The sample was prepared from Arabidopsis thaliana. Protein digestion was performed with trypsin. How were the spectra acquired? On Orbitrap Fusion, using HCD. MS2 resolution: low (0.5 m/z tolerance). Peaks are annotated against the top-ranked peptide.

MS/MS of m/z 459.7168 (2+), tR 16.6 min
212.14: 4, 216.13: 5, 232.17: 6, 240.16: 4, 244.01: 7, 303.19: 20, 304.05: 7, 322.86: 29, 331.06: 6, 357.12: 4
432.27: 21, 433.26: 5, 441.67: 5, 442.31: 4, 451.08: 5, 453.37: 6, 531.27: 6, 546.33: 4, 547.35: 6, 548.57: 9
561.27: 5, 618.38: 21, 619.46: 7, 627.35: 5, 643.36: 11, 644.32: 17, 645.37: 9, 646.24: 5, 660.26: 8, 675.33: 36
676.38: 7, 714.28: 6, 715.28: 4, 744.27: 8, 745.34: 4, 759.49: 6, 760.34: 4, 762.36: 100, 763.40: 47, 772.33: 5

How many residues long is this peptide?
The peptide is 10 residues long.

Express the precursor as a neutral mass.
917.419 Da = 2 × (m/z − 1.00728).

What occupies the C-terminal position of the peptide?
Residue: arginine (R).

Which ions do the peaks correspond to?
303.19 -> y3 +GAR | 432.27 -> y4 +E | 561.27 -> y5 +E | 618.38 -> y6 +G | 675.33 -> y7 +G | 762.36 -> y8 +S | 744.27 -> b9 | 216.13 -> a3 | 433.26 -> y4 M+1 | 619.46 -> y6 M+1 | 676.38 -> y7 M+1 | 763.40 -> y8 M+1

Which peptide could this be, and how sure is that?
1. GVSGGEEGAR (prob. 99%)

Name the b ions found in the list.
b9.

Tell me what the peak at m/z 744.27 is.
Peak at m/z 744.27, assigned b9: the first 9 residues (GVSGGEEGA), charge 1+.

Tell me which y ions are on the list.
y3, y4, y5, y6, y7 and y8.